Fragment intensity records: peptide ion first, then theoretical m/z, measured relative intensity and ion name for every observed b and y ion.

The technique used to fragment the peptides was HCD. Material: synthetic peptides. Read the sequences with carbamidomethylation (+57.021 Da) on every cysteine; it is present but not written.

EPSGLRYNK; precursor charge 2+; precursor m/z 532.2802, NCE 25
147.1128 : 2500 [y1]
227.1026 : 400 [b2]
261.1557 : 900 [y2]
375.7165 : 1000 [y6++]
419.2325 : 2300 [y7++]
424.2191 : 1200 [y3]
467.7589 : 10000 [y8++]
580.3202 : 1100 [y4]
750.4257 : 1400 [y6]
803.4046 : 300 [b7]
837.4577 : 3000 [y7]
917.4476 : 2300 [b8]

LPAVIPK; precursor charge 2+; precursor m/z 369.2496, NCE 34
147.1128 : 1300 [y1]
211.1441 : 600 [b2]
244.1656 : 10000 [y2]
282.1812 : 400 [b3]
312.7076 : 5601 [y6++]
357.2496 : 1300 [y3]
381.2496 : 2600 [b4]
456.3181 : 1000 [y4]
527.3552 : 2700 [y5]
624.4079 : 1200 [y6]

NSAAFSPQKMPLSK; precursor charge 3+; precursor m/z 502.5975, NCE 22
147.1128 : 300 [y1]
202.0822 : 2600 [b2]
234.1448 : 300 [y2]
273.1194 : 900 [b3]
344.1565 : 300 [b4]
444.2816 : 600 [y4]
464.7679 : 1000 [y8++]
508.2839 : 1700 [y9++]
575.3221 : 200 [y5]
581.8181 : 3401 [y10++]
617.3367 : 8198 [y11++]
652.8552 : 10000 [y12++]
680.3399 : 100 [b13++]
696.3712 : 2600 [y13++]
703.4171 : 100 [y6]
928.5284 : 300 [y8]

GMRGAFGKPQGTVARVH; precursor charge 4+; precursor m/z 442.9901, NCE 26
156.0768 : 4348 [y1]
291.1795 : 870 [y5++]
322.1823 : 5654 [y9+++]
370.2141 : 870 [y7++]
403.2105 : 870 [b8++]
411.2463 : 870 [y3]
432.9106 : 435 [y12+++]
434.2434 : 1305 [y8++]
473.2289 : 1740 [b5]
482.2834 : 4348 [y4]
482.7698 : 10000 [y9++]
505.6051 : 1740 [b15+++]
527.6304 : 435 [y15+++]
538.6279 : 1305 [b16+++]
544.2769 : 1305 [b11++]
571.3106 : 435 [y16+++]
575.3280 : 1305 [y11++]
581.3518 : 2174 [y5]
594.8008 : 1740 [b12++]
620.2973 : 2610 [b6]
648.8622 : 435 [y12++]
677.3188 : 4348 [b7]
739.4210 : 1740 [y7]
805.4138 : 2174 [b8]
867.4796 : 435 [y8]